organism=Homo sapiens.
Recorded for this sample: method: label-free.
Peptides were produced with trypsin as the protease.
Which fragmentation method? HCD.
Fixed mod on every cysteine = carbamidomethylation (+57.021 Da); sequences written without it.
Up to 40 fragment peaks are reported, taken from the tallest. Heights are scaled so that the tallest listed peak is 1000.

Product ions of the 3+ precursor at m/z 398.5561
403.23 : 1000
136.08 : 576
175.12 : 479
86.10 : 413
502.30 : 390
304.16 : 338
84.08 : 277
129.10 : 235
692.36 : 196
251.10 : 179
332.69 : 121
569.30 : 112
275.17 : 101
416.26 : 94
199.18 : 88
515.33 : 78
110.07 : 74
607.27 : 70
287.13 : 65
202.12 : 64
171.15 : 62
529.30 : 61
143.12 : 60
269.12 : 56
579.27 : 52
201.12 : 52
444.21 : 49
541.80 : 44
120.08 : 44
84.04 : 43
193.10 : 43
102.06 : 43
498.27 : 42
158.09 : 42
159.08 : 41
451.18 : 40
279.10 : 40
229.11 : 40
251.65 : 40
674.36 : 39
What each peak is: 175.12 y1 | 304.16 y2 | 403.23 y3 | 202.12 y3++ | 502.30 y4 | 251.65 y4++ | 529.30 b5 | 692.36 b6 | 158.09 y1-NH3 | 287.13 y2-NH3 | 674.36 b6-H2O | 159.08 int(TG) | 451.18 int(ETGY) | 84.04 imm. E-H2O | 84.08 imm. K-NH3 | 86.10 imm. L/I | 102.06 imm. E | 136.08 imm. Y
Peptide call: LKETGYVVER [0.98]
Theoretical neutral mass: 1192.6452 Da
Mass error: +1.1 ppm
Explained intensity: 70%
From protein: Bcl-2-associated transcription factor 1 (BCLAF1, Q9NYF8)
Location: 461-470
Species: Homo sapiens
Stretches of unproven order: L1-G5